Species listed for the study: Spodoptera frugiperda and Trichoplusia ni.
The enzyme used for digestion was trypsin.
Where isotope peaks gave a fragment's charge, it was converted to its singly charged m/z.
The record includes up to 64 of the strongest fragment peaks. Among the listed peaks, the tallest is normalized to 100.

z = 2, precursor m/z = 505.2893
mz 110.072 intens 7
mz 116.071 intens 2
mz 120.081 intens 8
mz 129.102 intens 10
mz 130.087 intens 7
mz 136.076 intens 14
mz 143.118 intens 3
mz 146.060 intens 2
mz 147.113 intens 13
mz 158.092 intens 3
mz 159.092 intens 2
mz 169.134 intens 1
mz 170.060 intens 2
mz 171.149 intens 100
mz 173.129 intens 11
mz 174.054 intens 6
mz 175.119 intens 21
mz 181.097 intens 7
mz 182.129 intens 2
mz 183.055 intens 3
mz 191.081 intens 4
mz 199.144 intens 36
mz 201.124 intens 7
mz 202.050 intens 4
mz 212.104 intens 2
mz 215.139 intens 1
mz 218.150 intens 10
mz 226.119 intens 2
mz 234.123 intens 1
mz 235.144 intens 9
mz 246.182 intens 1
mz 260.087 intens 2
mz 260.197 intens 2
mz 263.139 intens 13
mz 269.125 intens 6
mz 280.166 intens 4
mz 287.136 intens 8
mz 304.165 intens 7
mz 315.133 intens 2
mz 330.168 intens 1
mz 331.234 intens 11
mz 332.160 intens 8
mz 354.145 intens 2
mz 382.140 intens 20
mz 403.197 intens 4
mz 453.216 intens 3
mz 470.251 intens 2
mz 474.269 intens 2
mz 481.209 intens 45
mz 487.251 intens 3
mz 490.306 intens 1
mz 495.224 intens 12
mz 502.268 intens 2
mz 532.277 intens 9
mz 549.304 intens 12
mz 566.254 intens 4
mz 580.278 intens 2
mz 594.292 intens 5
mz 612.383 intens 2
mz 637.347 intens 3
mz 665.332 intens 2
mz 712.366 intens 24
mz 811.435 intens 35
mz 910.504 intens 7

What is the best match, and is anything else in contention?
VVVYW[Dioxidation]LAK
Probability: 0.90

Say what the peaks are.
129.102 y1-H2O | 130.087 y1-NH3 | 136.076 imm(Y) | 147.113 y1 | 159.092 imm(W) | 171.149 a2 | 199.144 b2 | 201.124 y2-NH3 | 218.150 y2 | 235.144 int. VY-CO | 263.139 int. VY | 304.165 int. W[Dioxidation]L-CO | 331.234 y3 | 332.160 int. W[Dioxidation]L | 354.145 int. YW[Dioxidation]-CO | 382.140 int. YW[Dioxidation] | 403.197 int. W[Dioxidation]LA | 481.209 int. VYW[Dioxidation] | 495.224 int. YW[Dioxidation]L | 532.277 y4-NH3 | 549.304 y4 | 580.278 int. VVYW[Dioxidation] | 594.292 int. VYW[Dioxidation]L | 712.366 y5 | 811.435 y6 | 910.504 y7

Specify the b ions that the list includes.
b2.

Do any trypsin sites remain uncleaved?
Missed cleavages: none.

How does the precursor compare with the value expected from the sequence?
Error in ppm: -0.4 (calculated m/z 505.2895).

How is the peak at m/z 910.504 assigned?
The peak at m/z 910.504 is assigned to y7, which represents the last 7 residues (VVYWLAK), charge 1+.